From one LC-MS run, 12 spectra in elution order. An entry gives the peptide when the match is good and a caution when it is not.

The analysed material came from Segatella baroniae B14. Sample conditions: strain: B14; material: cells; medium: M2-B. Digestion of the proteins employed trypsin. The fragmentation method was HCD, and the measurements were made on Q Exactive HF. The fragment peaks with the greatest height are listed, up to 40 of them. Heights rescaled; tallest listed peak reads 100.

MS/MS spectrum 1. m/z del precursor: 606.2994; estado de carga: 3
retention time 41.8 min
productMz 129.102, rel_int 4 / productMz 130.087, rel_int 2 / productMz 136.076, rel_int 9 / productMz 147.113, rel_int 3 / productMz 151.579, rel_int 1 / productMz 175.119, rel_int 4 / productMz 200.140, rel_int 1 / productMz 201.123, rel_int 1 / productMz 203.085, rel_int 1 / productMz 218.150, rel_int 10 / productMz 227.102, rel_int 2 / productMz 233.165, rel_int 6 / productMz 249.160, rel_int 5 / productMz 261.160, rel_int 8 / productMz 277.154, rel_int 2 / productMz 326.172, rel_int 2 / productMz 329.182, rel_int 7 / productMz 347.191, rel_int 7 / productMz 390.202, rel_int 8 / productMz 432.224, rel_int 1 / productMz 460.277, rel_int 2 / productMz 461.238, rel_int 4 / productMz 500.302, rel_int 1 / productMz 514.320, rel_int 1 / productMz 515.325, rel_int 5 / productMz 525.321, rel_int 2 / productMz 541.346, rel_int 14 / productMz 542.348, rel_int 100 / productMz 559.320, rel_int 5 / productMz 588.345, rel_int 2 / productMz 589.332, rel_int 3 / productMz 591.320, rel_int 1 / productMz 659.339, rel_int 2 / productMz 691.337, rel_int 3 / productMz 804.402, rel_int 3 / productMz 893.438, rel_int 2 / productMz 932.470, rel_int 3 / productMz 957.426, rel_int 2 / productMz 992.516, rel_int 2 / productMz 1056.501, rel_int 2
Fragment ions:
ion	m/z
y_1	175.12
y_8	957.43
y_9	1056.50
y_12++	691.34
b_2	277.15
y_8-CH4SO	893.44
y_12-CH4SO++	659.34
a_2	249.16
imm Y	136.08
Peptide: IYASPEVVNANHQAM[Oxidation]R at M+1 [65%]
Measured neutral mass: 1815.876 Da (M+1 peak)

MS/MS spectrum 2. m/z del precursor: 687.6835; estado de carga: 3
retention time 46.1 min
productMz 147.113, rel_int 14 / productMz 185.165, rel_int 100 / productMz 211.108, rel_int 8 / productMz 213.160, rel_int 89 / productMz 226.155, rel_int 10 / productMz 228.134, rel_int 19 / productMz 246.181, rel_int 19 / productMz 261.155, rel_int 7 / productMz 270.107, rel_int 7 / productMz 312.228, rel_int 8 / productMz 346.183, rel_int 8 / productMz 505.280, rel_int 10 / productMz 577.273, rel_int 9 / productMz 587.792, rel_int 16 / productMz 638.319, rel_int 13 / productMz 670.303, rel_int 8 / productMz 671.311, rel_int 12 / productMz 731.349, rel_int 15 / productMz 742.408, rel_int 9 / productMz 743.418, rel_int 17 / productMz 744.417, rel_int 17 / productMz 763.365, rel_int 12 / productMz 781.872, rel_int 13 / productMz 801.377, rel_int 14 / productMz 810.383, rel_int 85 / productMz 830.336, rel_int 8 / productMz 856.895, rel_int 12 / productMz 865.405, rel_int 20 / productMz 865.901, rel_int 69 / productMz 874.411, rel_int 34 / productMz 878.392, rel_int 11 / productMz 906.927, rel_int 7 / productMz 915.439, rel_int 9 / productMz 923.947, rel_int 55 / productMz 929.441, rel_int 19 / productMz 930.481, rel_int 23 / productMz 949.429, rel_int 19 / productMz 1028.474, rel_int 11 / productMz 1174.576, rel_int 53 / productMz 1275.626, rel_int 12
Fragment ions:
ion	m/z
y_1	147.11
y_2	246.18
y_4	505.28
y_6	763.37
y_7	878.39
y_8	949.43
y_10	1174.58
y_10++	587.79
y_11	1275.63
y_11++	638.32
y_13++	731.35
y_14++	781.87
y_15++	810.38
y_16++	874.41
y_17++	923.95
b_2	213.16
b_3	312.23
y_15-H2O++	801.38
y_16-H2O++	865.41
y_16-NH3++	865.90
y_17-NH3++	915.44
a_2	185.17
int. PK	226.16
int. VQ	228.13
int. PKADEE	670.30
int. PKADEE 13C	671.31
Peptide: VLVQGTGETPKADEEC[Carbamidomethyl]VVK at M+2 [99%]
Measured neutral mass: 2060.029 Da (M+2 peak)

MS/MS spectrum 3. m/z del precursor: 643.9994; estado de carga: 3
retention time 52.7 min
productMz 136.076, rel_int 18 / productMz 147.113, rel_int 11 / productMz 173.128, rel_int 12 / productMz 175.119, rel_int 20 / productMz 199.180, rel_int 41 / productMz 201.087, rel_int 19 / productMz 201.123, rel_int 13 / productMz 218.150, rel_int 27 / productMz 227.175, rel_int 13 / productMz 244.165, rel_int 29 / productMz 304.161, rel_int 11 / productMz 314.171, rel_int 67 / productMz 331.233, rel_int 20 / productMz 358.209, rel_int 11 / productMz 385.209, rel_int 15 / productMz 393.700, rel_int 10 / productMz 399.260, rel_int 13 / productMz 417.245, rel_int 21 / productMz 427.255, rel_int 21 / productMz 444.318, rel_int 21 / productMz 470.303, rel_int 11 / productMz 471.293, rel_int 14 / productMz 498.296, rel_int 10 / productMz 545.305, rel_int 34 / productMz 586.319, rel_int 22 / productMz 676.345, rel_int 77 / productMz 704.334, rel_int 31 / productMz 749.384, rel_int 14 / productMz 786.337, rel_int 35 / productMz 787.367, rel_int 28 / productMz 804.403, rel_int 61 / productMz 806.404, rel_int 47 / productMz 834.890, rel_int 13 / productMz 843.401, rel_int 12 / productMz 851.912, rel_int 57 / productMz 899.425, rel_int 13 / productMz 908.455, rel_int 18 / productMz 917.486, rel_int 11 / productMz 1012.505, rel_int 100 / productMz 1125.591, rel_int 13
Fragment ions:
ion	m/z
y_1	175.12
y_2	304.16
y_3	417.25
y_4	545.31
y_5	676.35
y_6	804.40
y_7	917.49
y_15++	851.91
y_16++	908.46
b_2	227.18
b_10	1012.51
b_11	1125.59
y_6-H2O++	393.70
y_15-NH3++	843.40
a_2	199.18
int. IS-CO	173.13
int. IS	201.12
Peptide: IISRPEGGSDIQMQLER at M+1 [99%]
Measured neutral mass: 1928.976 Da (M+1 peak)

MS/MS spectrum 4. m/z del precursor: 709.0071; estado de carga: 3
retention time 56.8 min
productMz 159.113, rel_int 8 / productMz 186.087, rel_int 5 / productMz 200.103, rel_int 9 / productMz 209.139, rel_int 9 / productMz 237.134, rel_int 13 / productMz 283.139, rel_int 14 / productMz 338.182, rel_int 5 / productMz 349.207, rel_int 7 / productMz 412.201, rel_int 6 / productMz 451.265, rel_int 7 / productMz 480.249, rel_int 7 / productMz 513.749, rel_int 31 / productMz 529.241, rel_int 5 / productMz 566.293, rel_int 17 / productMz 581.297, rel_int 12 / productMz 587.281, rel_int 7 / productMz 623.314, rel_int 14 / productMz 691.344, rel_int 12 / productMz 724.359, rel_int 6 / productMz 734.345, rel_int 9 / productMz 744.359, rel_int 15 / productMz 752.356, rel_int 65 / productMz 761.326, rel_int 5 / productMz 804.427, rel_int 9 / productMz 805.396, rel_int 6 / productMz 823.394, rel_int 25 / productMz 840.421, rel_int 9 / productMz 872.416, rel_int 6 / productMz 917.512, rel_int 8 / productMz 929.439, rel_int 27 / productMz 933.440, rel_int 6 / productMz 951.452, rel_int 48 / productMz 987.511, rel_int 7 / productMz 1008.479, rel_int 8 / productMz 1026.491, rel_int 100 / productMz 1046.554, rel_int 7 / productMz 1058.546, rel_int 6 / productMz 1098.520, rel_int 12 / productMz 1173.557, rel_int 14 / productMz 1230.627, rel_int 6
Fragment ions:
ion	m/z
y_3	349.21
y_4	480.25
y_5	581.30
y_6	744.36
y_7	872.42
y_8	929.44
y_9	1026.49
y_9++	513.75
y_10	1173.56
y_10++	587.28
b_2	237.13
b_3	338.18
b_4	451.27
b_5	566.29
b_6	623.31
b_7	752.36
b_8	823.39
b_8++	412.20
b_9	951.45
b_10	1098.52
y_9-H2O	1008.48
b_7-H2O	734.35
b_9-H2O	933.44
a_2	209.14
a_7	724.36
int. GQ	186.09
int. AQ	200.10
int. PGQ	283.14
Peptide: HVTIDGEAQFPGQYTMTTK at M+1 [99%]
Measured neutral mass: 2123.999 Da (M+1 peak)

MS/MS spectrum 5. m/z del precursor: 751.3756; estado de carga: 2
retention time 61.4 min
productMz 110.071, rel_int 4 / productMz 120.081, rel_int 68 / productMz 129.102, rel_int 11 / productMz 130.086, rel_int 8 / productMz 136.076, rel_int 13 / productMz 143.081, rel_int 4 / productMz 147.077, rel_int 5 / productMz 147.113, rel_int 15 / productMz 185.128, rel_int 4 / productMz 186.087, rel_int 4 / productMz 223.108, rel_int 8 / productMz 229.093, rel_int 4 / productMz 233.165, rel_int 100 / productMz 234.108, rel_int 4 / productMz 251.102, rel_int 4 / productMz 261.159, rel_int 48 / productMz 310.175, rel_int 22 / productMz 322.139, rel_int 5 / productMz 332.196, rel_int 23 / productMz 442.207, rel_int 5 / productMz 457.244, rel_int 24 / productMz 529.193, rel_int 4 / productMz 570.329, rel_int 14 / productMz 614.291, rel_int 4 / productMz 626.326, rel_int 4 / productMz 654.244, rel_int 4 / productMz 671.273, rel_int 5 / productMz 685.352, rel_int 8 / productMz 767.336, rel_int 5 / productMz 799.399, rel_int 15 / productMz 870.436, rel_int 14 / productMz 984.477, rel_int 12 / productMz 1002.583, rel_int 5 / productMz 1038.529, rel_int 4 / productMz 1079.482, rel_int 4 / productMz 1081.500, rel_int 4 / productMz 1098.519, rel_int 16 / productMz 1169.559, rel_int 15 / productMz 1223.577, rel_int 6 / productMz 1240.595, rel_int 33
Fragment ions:
ion	m/z
y_1	147.11
y_2	310.18
y_3	457.24
y_4	570.33
y_5	685.35
y_6	799.40
y_7	870.44
y_8	984.48
y_9	1098.52
y_10	1169.56
y_11	1240.60
b_2	261.16
b_3	332.20
y_1-H2O	129.10
y_1-NH3	130.09
y_9-NH3	1081.50
y_11-NH3	1223.58
b_6-NH3	614.29
a_2	233.17
int. AA	143.08
int. IA	185.13
int. AN	186.09
int. NN	229.09
imm F	120.08
imm Y	136.08
Peptide: FIAANNANDIFYK at M+1 [99%]
Measured neutral mass: 1500.737 Da (M+1 peak)

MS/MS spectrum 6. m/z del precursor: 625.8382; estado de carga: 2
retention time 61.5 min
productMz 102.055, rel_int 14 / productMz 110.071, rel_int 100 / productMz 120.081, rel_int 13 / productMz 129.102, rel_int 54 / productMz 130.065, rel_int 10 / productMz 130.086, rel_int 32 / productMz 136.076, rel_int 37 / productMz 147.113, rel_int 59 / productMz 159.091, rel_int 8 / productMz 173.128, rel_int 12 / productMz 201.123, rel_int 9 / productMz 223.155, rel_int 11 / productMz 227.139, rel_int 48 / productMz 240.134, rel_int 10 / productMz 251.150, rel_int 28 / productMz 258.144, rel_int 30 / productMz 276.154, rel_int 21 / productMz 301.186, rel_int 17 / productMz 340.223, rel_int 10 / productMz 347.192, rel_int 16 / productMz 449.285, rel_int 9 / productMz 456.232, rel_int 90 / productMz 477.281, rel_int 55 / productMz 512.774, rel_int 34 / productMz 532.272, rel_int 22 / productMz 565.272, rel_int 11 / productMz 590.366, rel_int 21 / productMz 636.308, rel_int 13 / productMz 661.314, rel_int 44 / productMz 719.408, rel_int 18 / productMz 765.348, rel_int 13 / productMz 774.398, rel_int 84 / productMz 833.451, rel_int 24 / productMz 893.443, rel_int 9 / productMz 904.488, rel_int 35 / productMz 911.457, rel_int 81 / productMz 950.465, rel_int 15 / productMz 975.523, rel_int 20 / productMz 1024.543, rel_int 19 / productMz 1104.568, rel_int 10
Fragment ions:
ion	m/z
y_1	147.11
y_2	276.15
y_3	347.19
y_5	532.27
y_6	661.31
y_7	774.40
y_8	911.46
y_8++	456.23
y_9	1024.54
y_9++	512.77
b_2	227.14
b_3	340.22
b_4	477.28
b_5	590.37
b_6	719.41
b_7	833.45
b_8	904.49
b_9	975.52
b_10	1104.57
y_1-H2O	129.10
y_1-NH3	130.09
y_2-H2O	258.14
y_8-H2O	893.44
a_4	449.29
int. LH-CO	223.16
int. LH	251.15
imm E	102.06
imm H	110.07
Peptide: [Formyl]-VVLHLENAAEK [85%]
Measured neutral mass: 1249.662 Da

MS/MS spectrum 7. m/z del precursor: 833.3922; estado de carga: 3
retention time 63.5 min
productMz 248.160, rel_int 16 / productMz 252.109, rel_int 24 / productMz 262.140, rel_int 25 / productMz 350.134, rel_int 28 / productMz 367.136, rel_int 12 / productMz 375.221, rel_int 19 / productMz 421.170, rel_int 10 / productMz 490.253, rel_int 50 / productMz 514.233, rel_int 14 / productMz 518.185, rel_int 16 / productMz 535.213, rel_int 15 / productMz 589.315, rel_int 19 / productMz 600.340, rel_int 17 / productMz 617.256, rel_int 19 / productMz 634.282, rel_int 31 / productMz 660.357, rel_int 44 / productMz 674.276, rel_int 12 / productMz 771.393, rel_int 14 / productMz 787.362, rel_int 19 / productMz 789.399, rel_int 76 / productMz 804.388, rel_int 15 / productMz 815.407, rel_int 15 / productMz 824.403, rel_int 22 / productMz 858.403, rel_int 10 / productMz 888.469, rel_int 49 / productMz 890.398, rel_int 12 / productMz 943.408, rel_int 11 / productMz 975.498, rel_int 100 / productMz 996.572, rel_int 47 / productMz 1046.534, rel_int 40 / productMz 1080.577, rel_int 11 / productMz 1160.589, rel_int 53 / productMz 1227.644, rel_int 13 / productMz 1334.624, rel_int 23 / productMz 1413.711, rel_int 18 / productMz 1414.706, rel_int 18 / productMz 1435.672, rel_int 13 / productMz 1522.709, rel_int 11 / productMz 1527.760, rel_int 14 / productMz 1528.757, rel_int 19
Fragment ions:
ion	m/z
y_2	262.14
y_3	375.22
y_4	490.25
y_5	589.32
y_6	660.36
y_7	789.40
y_8	888.47
y_9	975.50
y_10	1046.53
y_11	1160.59
y_12	1334.62
y_13	1435.67
y_14	1522.71
b_3	350.13
b_4	421.17
b_5	535.21
b_6	634.28
b_8	804.39
y_7-H2O	771.39
b_5-NH3	518.19
b_6-NH3	617.26
b_7-NH3	674.28
b_8-NH3	787.36
b_9-NH3	858.40
Peptide: ADYANVGLATSTC[Propionamide]NASVEAVDIDK [90%]
Measured neutral mass: 2497.155 Da

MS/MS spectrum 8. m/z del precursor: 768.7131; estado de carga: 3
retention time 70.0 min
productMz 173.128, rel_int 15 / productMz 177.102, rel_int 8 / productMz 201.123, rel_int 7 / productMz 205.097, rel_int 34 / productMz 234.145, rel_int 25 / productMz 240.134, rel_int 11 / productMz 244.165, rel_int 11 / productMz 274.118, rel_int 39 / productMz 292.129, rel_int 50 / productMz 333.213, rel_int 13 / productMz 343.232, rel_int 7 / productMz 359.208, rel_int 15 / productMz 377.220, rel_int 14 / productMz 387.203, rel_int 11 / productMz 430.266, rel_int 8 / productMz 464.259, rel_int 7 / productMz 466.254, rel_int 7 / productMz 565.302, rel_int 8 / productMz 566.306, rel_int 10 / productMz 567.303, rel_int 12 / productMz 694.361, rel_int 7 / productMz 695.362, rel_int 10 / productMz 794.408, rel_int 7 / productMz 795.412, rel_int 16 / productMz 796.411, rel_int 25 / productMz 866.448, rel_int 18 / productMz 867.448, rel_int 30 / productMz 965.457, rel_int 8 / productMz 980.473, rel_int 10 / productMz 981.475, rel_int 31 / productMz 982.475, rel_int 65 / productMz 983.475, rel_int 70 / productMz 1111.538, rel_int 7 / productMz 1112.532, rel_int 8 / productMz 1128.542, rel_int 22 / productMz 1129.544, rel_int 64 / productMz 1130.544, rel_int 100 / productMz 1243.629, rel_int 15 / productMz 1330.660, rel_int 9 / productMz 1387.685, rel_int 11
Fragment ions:
ion	m/z
y_3	343.23
y_4	430.27
Peptide: DDMAGIDNLTNANSEVVISPVK at M+2 [50%]
Measured neutral mass: 2303.117 Da (M+2 peak)

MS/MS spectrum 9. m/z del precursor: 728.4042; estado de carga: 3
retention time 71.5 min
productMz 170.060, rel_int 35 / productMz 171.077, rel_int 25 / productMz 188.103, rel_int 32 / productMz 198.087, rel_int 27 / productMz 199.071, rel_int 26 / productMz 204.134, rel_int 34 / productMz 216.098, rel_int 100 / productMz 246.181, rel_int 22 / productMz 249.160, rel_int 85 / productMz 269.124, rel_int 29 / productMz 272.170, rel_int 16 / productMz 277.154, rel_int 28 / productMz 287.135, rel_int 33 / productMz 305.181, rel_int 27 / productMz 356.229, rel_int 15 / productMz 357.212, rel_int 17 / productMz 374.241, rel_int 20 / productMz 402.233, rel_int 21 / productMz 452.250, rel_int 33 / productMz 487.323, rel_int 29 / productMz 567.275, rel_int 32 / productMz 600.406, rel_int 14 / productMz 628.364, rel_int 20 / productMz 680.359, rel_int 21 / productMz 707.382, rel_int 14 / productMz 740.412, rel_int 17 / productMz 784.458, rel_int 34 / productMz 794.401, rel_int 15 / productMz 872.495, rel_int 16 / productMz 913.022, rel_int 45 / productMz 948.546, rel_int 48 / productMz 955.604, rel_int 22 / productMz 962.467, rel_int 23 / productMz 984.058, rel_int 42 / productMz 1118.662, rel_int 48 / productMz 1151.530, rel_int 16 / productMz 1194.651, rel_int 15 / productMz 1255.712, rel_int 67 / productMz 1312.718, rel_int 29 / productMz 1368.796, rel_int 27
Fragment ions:
ion	m/z
y_2	246.18
y_3	374.24
y_4	487.32
y_5	600.41
y_8	955.60
y_9	1118.66
y_10	1255.71
y_10++	628.36
y_11	1368.80
y_13++	784.46
y_16++	913.02
y_17++	948.55
y_18++	984.06
b_2	216.10
b_3	287.14
y_3-H2O	356.23
y_3-NH3	357.21
y_12-NH3++	740.41
b_2-H2O	198.09
b_2-NH3	199.07
b_3-H2O	269.12
a_2	188.10
Peptide: NTAAGSIAQLHYQNLLLQVK at M+1 [99%]
Measured neutral mass: 2182.191 Da (M+1 peak)

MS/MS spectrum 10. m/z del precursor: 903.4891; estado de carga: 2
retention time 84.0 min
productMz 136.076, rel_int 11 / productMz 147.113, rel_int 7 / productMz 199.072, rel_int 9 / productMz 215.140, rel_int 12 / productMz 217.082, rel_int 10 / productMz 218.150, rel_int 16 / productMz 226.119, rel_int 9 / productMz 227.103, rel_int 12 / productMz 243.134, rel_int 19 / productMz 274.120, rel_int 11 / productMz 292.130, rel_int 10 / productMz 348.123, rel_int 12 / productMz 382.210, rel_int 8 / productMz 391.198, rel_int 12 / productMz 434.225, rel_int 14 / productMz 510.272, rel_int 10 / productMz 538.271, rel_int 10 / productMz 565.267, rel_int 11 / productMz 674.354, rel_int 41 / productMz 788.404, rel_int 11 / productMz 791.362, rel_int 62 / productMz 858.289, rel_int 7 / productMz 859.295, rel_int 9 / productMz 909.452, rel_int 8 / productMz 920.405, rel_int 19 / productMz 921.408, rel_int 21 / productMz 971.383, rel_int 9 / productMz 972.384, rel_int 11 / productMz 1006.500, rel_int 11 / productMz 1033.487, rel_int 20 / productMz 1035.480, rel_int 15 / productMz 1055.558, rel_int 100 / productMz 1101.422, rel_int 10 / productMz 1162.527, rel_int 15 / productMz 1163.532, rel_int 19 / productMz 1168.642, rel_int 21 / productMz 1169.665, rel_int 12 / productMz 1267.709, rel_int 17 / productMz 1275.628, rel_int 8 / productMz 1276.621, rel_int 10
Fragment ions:
ion	m/z
y_1	147.11
y_6	674.35
y_7	788.40
y_10	1055.56
y_11	1168.64
y_12	1267.71
b_3	292.13
b_5	538.27
b_3-H2O	274.12
a_5	510.27
int. PGIN	382.21
int. GSFV	391.20
Peptide: FGSFVVLPGINPGMLEK at M+1 [90%]
Measured neutral mass: 1804.964 Da (M+1 peak)

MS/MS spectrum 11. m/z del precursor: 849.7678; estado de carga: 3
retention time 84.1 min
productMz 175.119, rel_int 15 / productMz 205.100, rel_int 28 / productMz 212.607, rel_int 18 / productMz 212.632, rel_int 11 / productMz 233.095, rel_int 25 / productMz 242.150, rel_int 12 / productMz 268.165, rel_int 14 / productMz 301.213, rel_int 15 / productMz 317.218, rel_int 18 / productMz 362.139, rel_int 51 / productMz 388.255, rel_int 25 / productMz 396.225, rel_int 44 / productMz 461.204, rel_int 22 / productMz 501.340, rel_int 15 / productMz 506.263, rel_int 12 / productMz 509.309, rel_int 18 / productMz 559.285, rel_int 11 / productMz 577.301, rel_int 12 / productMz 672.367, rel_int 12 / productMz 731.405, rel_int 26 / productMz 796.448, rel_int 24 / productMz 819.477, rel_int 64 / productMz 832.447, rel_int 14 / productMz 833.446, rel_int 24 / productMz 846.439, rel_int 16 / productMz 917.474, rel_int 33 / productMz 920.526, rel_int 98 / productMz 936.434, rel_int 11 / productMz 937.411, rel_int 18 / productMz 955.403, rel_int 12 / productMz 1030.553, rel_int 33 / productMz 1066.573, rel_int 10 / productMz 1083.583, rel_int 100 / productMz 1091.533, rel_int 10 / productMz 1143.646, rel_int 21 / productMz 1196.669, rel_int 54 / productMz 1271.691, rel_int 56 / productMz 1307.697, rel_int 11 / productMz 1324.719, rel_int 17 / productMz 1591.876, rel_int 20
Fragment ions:
ion	m/z
y_3	317.22
y_4	388.26
y_5	501.34
y_8	819.48
y_9	920.53
y_10	1083.58
y_11	1196.67
y_12	1324.72
y_15	1591.88
y_15++	796.45
b_2	233.10
b_3	362.14
b_4	461.20
b_8	955.40
y_10-NH3	1066.57
y_12-NH3	1307.70
b_8-H2O	937.41
a_2	205.10
int. LQ	242.15
int. PGL	268.17
int. PGLQ	396.23
int. QLYT	506.26
int. PGLQL	509.31
int. PGLQLY	672.37
Peptide: TMEVYTTEPGLQLYTGNFLAGIK at M+1 [99%]
Measured neutral mass: 2546.282 Da (M+1 peak)

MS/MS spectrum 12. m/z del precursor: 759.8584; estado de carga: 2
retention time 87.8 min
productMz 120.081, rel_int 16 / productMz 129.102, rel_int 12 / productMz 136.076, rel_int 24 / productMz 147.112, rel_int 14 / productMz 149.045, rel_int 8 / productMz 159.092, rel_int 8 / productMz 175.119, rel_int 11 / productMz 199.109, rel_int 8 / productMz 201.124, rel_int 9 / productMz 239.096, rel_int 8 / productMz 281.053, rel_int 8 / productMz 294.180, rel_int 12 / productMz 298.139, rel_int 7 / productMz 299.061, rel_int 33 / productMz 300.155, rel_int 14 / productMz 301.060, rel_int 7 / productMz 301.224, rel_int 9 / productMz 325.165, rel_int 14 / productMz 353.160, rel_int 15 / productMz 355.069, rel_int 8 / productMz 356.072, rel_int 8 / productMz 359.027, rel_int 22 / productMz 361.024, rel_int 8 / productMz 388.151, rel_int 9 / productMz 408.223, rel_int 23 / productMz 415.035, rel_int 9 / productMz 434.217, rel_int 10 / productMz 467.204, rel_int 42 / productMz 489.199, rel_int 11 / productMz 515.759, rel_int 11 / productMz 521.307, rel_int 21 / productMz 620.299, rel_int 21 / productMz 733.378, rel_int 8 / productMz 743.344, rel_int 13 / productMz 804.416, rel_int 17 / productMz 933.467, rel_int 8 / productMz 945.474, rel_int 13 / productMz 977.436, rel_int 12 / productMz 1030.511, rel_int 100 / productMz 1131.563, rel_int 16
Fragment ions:
ion	m/z
y_1	175.12
y_4	434.22
y_5	620.30
y_6	733.38
y_7	804.42
y_8	933.47
y_9	1030.51
y_9++	515.76
y_10	1131.56
b_3	388.15
b_4	489.20
int. PEA	298.14
imm W	159.09
Peptide: [Formyl]-DLMTPEALWAMGR [85%]
Measured neutral mass: 1517.702 Da